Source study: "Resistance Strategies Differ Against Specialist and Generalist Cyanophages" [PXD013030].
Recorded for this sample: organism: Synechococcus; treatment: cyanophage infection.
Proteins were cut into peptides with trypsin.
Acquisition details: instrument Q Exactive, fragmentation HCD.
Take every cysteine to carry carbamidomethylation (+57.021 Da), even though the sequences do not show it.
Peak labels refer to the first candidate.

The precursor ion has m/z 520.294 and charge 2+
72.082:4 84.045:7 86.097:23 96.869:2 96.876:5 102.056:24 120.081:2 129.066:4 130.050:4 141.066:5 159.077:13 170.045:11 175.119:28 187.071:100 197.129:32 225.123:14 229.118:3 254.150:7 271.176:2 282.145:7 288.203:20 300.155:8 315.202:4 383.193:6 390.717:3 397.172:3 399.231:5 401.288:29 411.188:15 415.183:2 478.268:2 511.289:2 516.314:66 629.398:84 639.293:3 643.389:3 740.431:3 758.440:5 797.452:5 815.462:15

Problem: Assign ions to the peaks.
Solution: [(175.119, "y1 +R"), (288.203, "y2 +L"), (401.288, "y3 +L"), (516.314, "y4 +D"), (629.398, "y5 +L"), (315.202, "y5²⁺"), (758.440, "y6 +E"), (815.462, "y7 +G"), (225.123, "b2 +(pyro)-QI"), (282.145, "b3 +G"), (411.188, "b4 +E"), (639.293, "b6 +LD"), (271.176, "y2-NH3"), (740.431, "y6-H2O"), (797.452, "y7-H2O"), (399.231, "y7-H2O²⁺"), (84.045, "a1"), (197.129, "a2"), (254.150, "a3"), (383.193, "a4"), (511.289, "precursor-H2O²⁺"), (159.077, "int. GE-CO"), (187.071, "int. GE"), (229.118, "int. LD"), (300.155, "int. IGE"), (415.183, "int. GELD"), (86.097, "Imm-L/I"), (102.056, "Imm-E")]

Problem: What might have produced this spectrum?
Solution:
1) (pyro)-QIGELDLLR (prob. 0.99)

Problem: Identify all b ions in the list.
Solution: b2, b3, b4 and b6.

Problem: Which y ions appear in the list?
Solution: y1, y2, y3, y4, y5, y6 and y7.